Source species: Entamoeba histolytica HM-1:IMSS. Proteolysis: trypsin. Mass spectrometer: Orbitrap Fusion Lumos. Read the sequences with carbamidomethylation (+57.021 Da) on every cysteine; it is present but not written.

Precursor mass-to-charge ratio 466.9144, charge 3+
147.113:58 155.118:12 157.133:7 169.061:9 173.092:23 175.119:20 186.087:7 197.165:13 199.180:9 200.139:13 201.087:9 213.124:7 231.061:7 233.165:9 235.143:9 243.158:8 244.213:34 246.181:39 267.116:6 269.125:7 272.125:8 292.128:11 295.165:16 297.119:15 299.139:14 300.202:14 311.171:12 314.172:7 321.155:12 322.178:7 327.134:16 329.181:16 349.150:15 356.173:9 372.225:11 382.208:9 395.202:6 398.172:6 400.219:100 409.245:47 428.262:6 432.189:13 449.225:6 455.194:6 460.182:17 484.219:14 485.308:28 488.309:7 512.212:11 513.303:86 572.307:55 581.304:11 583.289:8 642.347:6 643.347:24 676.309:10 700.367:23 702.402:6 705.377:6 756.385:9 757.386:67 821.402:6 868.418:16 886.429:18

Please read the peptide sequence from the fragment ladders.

The precursor, m/z 466.9144 with charge state 3+, has neutral mass 1397.721 Da.

Take water plus a proton (19.018) as the start and read the y series from the C-terminus:
y1 147.113: +128.095 = K
y2 246.181: +99.068 = V
y3 409.245: +163.064 = Y
y4 572.307: +163.062 = Y
y5 643.347: +71.040 = A
y6 700.367: +57.020 = G
y7 757.386: +57.019 = G
y8 886.429: +129.043 = E
MH+ minus the last y ion: 512.30 = a gap, not read here

b ions read from the N-terminal end; the starting point is a proton (1.007):
b2 200.139: +199.132 = a gap that could be A + K
b3 329.181: +129.042 = E
b4 400.219: +71.038 = A
b5 513.303: +113.084 = L/I
b6 642.347: +129.044 = E
b(n) 756.385: +114.038 = tentatively N, or G + G

So far the sequence reads [gap 199.132]EALEGGAYYVK, with masses in place of the unread parts. I and L are not distinguished.

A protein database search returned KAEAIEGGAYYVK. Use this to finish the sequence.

Gap 199.132 -> KA (199.132)
The whole peptide comes to 1397.719 Da, against 1397.721 measured.

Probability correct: 99%
Peak assignments: 400.219 -> b4, 513.303 -> b5, 757.386 -> y7, 147.113 -> y1, 572.307 -> y4, 409.245 -> y3, 246.181 -> y2, 485.308 -> a5, 643.347 -> y5, 173.092 -> internal AE-CO, 700.367 -> y6, 886.429 -> y8, 329.181 -> b3, 868.418 -> y8-H2O, 327.134 -> internal YY, 349.150 -> internal GGAY, 299.139 -> internal YY-CO, 200.139 -> b2, 311.171 -> b3-H2O, 292.128 -> internal GAY, 372.225 -> a4, 382.208 -> b4-H2O, 756.385 -> b8, 201.087 -> internal AE, 272.125 -> internal AEA, 314.172 -> internal EAI, 186.087 -> internal GGA, 322.178 -> y5++, 642.347 -> b6, 398.172 -> internal AYY, 455.194 -> internal GAYY